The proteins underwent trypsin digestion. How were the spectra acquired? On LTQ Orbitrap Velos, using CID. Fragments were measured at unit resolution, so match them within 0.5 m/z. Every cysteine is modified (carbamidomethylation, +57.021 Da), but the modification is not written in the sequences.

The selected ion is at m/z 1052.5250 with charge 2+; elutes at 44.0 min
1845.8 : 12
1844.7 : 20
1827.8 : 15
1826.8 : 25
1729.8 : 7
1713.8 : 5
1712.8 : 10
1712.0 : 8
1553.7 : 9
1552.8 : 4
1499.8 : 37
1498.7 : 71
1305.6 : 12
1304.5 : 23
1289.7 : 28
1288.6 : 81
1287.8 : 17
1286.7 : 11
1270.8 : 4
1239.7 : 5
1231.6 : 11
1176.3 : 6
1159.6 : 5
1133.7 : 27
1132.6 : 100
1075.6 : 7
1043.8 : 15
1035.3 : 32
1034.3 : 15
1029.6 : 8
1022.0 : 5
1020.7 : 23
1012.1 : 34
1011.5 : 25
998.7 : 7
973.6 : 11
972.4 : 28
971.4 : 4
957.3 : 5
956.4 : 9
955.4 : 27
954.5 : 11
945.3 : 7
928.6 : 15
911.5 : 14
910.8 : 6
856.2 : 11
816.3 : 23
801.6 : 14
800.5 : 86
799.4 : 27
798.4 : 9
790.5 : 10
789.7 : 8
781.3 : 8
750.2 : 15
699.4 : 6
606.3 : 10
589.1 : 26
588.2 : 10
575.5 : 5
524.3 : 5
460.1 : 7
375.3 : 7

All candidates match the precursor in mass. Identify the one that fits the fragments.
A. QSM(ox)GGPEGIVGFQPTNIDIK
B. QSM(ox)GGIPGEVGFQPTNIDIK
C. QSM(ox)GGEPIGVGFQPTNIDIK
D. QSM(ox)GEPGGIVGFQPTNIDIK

C, peptide QSM(ox)GGEPIGVGFQPTNIDIK.

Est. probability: 0.99
Matched peaks: 375.3 [y3]; 460.1 [b5-NH3]; 588.2 [b6-H2O]; 589.1 [b6-NH3]; 606.3 [b6]; 750.2 [y14^2]; 798.4 [b8-H2O]; 799.4 [b8-NH3]; 800.5 [y7]; 801.6 [y7 iso1]; 816.3 [b8]; 856.2 [b9-NH3]; 911.5 [y8-NH3]; 928.6 [y8]; 945.3 [y18^2]; 954.5 [b10-H2O]; 955.4 [b10-NH3]; 956.4 [b10-NH3 iso1]; 972.4 [b10]; 973.6 [b10 iso1]; 1011.5 [b11-H2O]; 1029.6 [b11]; 1043.8 [precursor-H2O^2]; 1075.6 [y9]; 1132.6 [y10]; 1133.7 [y10 iso1]; 1159.6 [b12-NH3]; 1176.3 [b12]; 1231.6 [y11]; 1270.8 [y12-H2O]; 1286.7 [b13-H2O]; 1288.6 [y12]; 1289.7 [y12 iso1]; 1304.5 [b13]; 1305.6 [b13 iso1]; 1498.7 [y14]; 1499.8 [y14 iso1]; 1712.0 [b17-H2O]; 1712.8 [b17-NH3]; 1713.8 [b17-NH3 iso1]; 1729.8 [b17]; 1826.8 [b18-H2O]; 1844.7 [b18]; 1845.8 [b18 iso1]